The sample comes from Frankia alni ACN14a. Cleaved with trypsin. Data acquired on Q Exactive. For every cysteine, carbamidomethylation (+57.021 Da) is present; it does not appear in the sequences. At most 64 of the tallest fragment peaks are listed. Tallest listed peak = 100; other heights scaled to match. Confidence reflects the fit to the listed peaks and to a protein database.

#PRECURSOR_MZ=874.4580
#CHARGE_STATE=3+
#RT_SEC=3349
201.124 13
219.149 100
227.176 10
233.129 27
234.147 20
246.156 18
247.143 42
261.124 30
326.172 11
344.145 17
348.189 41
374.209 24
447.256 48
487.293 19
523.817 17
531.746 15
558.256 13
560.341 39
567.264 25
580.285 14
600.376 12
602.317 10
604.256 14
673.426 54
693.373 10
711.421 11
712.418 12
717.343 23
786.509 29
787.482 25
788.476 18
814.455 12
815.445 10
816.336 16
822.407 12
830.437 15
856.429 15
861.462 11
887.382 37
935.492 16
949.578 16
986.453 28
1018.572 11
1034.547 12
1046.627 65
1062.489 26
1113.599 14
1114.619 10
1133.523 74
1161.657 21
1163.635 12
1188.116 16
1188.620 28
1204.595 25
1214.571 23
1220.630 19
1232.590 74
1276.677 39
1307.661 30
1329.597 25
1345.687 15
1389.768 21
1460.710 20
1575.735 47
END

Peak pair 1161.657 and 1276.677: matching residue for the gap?
Taking the difference yields 115.020, in agreement with aspartate (D), residue mass 115.027.

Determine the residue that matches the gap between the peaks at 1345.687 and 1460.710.
The separation is 115.023, consistent with aspartate (D) at residue mass 115.027.

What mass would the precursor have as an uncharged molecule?
The m/z less the proton mass (1.00728), all multiplied by 3, is 2620.352 Da.

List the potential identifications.
FVTDADRQEAVLDDPYILIVNSK - 99%

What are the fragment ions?
234.147 = y2, 447.256 = y4, 560.341 = y5, 673.426 = y6, 786.509 = y7, 949.578 = y8, 1046.627 = y9, 523.817 = y9 2+, 1161.657 = y10, 1276.677 = y11, 1389.768 = y12, 1188.116 = y21 2+, 247.143 = b2, 348.189 = b3, 1062.489 = b9, 531.746 = b9 2+, 1133.523 = b10, 567.264 = b10 2+, 1232.590 = b11, 1345.687 = b12, 1460.710 = b13, 1575.735 = b14, 558.256 = b10-H2O 2+, 1214.571 = b11-H2O, 219.149 = a2, 1204.595 = a11, 201.124 = internal VT, 227.176 = internal IL, 233.129 = internal PY-CO, 261.124 = internal PY, 344.145 = internal LDD, 374.209 = internal PYI, 487.293 = internal PYIL, 600.376 = internal PYILI, 1188.620 = y21 2+ iso1

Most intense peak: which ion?
The peak at m/z 219.149 belongs to a2, i.e. the first 2 residues (FV), charge 1+, minus CO.

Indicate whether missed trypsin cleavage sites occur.
Total missed: 1 (after R7).

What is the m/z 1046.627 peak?
The identity of the m/z 1046.627 peak is y9: the last 9 residues (PYILIVNSK), charge 1+.